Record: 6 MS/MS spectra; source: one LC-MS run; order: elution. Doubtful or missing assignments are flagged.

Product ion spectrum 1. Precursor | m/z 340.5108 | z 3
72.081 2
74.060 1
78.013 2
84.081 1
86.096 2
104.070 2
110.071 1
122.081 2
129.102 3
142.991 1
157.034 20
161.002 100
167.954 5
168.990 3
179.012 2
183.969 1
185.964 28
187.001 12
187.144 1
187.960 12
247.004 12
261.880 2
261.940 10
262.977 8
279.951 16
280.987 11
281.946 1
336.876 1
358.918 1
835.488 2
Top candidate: TLKEAGTHY
Certainty: 0.60
Peak assignments: 74.060 (a1); 84.081 (immonium K-NH3); 86.096 (immonium L/I); 110.071 (immonium H); 187.144 (a2)

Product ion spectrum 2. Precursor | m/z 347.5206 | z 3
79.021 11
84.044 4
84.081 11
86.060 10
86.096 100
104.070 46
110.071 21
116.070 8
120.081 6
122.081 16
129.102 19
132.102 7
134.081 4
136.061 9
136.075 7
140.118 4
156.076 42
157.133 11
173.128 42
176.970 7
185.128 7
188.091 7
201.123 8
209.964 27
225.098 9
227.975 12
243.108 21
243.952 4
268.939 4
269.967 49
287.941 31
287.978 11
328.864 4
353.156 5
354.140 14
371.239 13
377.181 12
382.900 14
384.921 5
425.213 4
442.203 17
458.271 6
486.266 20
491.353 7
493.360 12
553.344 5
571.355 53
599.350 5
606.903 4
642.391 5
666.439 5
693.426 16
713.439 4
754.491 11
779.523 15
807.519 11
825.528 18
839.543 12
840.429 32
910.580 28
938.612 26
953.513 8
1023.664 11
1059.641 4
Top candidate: SIREIAQSH
Certainty: 0.99
Bonds covered: 6 of 8
Peak assignments: 84.044 (immonium E-H2O); 86.096 (immonium L/I); 110.071 (immonium H); 156.076 (y1); 173.128 (a2); 201.123 (b2); 225.098 (y2-H2O); 243.108 (y2); 353.156 (y3-H2O); 354.140 (y3-NH3); 442.203 (y4); 458.271 (a4); 486.266 (b4); 571.355 (a5); 599.350 (b5); 840.429 (y7); 953.513 (y8)

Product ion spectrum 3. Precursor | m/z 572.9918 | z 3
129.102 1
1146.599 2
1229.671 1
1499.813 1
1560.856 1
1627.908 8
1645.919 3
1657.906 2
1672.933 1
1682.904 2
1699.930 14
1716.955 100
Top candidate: RTLLQARNFERNKA
Certainty: 0.90
Bonds covered: 4 of 13
Peak assignments: 1229.671 (b10); 1499.813 (b12); 1560.856 (y13); 1627.908 (b13); 1716.955 (precursor)

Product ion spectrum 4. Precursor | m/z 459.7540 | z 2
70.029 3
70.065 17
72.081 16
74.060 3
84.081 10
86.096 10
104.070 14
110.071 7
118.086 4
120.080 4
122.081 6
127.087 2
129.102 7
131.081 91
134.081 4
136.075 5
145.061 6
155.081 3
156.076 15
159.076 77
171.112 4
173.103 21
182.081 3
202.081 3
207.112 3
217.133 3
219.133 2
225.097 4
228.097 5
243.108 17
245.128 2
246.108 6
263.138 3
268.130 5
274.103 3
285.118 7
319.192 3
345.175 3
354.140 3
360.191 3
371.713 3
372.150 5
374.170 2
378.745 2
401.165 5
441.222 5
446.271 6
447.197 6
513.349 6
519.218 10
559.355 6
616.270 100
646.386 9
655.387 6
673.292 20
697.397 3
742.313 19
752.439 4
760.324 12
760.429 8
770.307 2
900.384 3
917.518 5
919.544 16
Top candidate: SANSIRATV
Certainty: 0.99
Bonds covered: 6 of 8
Peak assignments: 72.081 (immonium V); 74.060 (immonium T); 86.096 (immonium L/I); 118.086 (y1); 131.081 (a2); 159.076 (b2); 219.133 (y2); 371.713 (y7-H2O++); 446.271 (y4); 559.355 (y5); 646.386 (y6); 760.429 (y7)

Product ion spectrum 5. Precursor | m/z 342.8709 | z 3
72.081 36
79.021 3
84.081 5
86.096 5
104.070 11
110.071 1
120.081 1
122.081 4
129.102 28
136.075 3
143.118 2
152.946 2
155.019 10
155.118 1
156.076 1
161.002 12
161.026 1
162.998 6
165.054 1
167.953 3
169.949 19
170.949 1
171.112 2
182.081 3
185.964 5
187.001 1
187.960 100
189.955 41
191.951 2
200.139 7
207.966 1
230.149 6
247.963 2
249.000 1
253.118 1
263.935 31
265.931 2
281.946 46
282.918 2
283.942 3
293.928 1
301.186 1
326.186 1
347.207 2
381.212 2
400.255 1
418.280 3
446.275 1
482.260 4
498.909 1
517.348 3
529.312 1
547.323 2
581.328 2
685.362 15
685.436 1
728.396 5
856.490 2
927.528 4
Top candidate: VAKFVTKAY
Certainty: 0.90
Bonds covered: 8 of 8
Peak assignments: 72.081 (immonium V); 84.081 (immonium K-NH3); 120.081 (immonium F); 136.075 (immonium Y); 143.118 (a2); 171.112 (b2); 182.081 (y1); 253.118 (y2); 381.212 (y3); 418.280 (a4); 446.275 (b4); 482.260 (y4); 581.328 (y5); 728.396 (y6); 856.490 (y7); 927.528 (y8)

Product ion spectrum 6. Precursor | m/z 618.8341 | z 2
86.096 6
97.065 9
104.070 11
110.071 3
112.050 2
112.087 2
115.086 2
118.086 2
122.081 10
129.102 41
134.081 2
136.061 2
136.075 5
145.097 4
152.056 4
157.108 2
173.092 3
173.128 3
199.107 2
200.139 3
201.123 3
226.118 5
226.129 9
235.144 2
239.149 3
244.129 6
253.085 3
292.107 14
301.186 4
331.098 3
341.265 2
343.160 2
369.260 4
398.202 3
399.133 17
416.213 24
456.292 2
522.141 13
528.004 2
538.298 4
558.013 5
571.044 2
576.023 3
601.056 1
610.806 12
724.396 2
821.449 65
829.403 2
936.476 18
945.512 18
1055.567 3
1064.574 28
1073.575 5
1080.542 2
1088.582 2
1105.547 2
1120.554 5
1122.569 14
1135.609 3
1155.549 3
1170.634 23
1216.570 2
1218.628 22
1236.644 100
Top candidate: TAKDPSVSIRY
Certainty: 0.99
Bonds covered: 6 of 10
Peak assignments: 86.096 (immonium L/I); 112.087 (immonium R-NH3); 136.075 (immonium Y); 145.097 (a2); 173.092 (b2); 301.186 (b3); 398.202 (b4-H2O); 416.213 (b4); 456.292 (int(VSIR)); 538.298 (y4); 724.396 (y6); 821.449 (y7); 936.476 (y8); 1064.574 (y9); 1135.609 (y10)

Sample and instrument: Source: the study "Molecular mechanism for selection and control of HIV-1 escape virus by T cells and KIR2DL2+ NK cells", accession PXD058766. The study covers Homo sapiens and Human immunodeficiency virus 1. HLA class I-peptide complexes immunoprecipitated with W6/32 from infected cells, acid-eluted, RP-HPLC pre-fractionated into odd/even pools; nanoLC C18 60 min gradient, Q Exactive HF-X DDA, HCD. Sample conditions: strain: CD4.221-C*12:02; material: B lymphoblastoid cells; treatment: HIV-1 NL4-3 infection; genotype: virus wild type; time: 3 days post infection; extract: HLA class I peptides (W6/32 immunoprecipitation); fraction: even fraction pool. Protease treatment was omitted before the peptides were measured.